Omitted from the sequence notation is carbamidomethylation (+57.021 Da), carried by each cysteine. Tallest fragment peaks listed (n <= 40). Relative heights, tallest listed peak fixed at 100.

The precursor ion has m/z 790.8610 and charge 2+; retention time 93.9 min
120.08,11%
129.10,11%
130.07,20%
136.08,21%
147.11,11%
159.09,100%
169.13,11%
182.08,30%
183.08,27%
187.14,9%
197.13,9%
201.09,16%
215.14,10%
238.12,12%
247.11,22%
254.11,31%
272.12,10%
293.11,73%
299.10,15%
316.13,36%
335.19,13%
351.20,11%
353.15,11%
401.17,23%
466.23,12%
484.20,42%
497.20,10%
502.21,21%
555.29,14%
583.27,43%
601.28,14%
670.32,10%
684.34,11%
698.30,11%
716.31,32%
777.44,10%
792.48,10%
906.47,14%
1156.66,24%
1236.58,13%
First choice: (ac)-ASAETVDPASLWEY (probable)
Calculated mass: 1579.7042 Da | Mass error: +2.0 ppm | Intensity explained: 66% | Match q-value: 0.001 | Protein match: Fascin (FSCN1, Q16658) | Organism: Homo sapiens
Labelled peaks: y1 = 182.08; y3 = 497.20; b2 = 201.09; b3 = 272.12; b4 = 401.17; b5 = 502.21; b6 = 601.28; b7 = 716.31; y2-H2O = 293.11; b2-H2O = 183.08; b3-H2O = 254.11; b5-H2O = 484.20; b6-H2O = 583.27; b7-H2O = 698.30; int WE = 316.13; int PASLW = 555.29; imm Y = 136.08; imm W = 159.09

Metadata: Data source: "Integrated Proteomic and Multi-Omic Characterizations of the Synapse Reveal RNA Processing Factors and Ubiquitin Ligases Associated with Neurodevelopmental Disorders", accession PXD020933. Species in the dataset: Homo sapiens and Mus musculus. The sample: strain: hiPSC-derived induced neurons; material: induced neurons; time: 3 weeks; extract: postsynaptic density fraction. Protease for the digest: trypsin. The peptide ions were fragmented by HCD; the mass spectrometer was Q Exactive.